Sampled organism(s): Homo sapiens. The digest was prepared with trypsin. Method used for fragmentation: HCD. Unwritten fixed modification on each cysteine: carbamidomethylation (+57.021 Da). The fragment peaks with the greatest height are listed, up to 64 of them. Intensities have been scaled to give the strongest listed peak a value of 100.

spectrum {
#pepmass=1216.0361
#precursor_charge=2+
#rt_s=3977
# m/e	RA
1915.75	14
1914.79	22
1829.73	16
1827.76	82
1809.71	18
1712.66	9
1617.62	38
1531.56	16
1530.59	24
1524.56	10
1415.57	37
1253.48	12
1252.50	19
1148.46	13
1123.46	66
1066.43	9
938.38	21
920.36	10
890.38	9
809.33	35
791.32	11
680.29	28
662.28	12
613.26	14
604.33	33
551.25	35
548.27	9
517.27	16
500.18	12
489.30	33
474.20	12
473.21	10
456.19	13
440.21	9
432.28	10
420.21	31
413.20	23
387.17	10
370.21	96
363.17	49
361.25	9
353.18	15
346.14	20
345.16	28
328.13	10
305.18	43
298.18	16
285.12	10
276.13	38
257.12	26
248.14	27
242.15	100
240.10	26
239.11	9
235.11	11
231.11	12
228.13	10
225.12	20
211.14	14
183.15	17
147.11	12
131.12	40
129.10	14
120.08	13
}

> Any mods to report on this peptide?
Yes: deamidation on N18.

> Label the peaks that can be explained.
120.08 immonium F
129.10 y1-H2O
147.11 y1
183.15 int(PL-CO)
211.14 int(PL)
225.12 b2-NH3
235.11 int(FS)
242.15 b2
248.14 int(QF-CO)
257.12 int(QQ)
276.13 int(QF)
298.18 int(SPL)
305.18 y3
345.16 int(QFS-H2O)
353.18 b3-NH3
363.17 int(QFS)
370.21 b3
413.20 int(PLSD)
420.21 y4
517.27 b4
551.25 y5
662.28 y6-H2O
680.29 y6
791.32 y7-H2O
809.33 y7
938.38 y8
1123.46 y10
1252.50 y11
1415.57 y12
1530.59 y13
1617.62 y14
1827.76 y16
1914.79 y17

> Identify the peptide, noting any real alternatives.
LQQFSPLSDYEGQEEEMN[Deamidated]GTK [99%]